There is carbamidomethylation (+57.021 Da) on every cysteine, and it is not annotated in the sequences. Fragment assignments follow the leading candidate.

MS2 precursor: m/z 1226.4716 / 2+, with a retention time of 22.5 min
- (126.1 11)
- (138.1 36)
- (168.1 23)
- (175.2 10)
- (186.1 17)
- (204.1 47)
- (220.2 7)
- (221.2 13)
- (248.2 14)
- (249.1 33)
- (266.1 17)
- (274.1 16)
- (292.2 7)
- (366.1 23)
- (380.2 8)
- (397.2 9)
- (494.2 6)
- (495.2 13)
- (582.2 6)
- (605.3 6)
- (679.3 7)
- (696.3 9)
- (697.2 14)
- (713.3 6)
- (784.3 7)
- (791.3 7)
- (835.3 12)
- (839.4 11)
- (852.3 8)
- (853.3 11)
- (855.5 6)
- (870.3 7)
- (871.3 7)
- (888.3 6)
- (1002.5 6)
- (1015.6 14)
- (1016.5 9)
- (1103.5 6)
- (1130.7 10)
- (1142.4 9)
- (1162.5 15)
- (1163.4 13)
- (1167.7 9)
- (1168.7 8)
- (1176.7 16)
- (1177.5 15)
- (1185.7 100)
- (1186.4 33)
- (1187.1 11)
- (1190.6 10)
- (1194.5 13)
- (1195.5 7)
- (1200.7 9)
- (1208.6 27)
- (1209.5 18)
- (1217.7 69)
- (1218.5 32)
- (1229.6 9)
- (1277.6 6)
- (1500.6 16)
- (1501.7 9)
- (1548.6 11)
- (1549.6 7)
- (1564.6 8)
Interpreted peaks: y1 at 175.2, y5 at 679.3, y6 at 839.4, y7 at 1002.5, y8 at 1103.5, y9 at 1190.6, y10 at 1277.6, y13 at 1564.6, y20²⁺ at 1162.5, b2 at 266.1, b3 at 397.2, b8 at 888.3, b2-H2O at 248.2, b2-NH3 at 249.1, b3-NH3 at 380.2, b4-H2O at 494.2, b4-NH3 at 495.2, b5-NH3 at 582.2, b6-H2O at 696.3, b6-NH3 at 697.2, b7-NH3 at 784.3, b8-H2O at 870.3, b8-NH3 at 871.3, prec-H2O²⁺ at 1217.7
Rank 1: QHMDSDSSP[+15.9949]SSSSTYCNQMMR [60%]; or QHMDSDSSPSSSSTYCNQM[+15.9949]MR [20%]; or QHMDSDSSPSSSSTYCNQMM[+15.9949]R [15%]
These differ only in where the modification sits.
Protein: Ribonuclease pancreatic (RNASE1, P07998)
Organism: Homo sapiens
Precursor neutral mass: 2450.929 Da

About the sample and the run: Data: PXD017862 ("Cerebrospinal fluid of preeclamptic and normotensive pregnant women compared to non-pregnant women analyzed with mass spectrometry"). Sample organism: Homo sapiens. The sample: material: cerebrospinal fluid. The digestion used trypsin. The mass spectrometer used for acquisition was Orbitrap Fusion Lumos. Fragment tolerance: 0.5 m/z.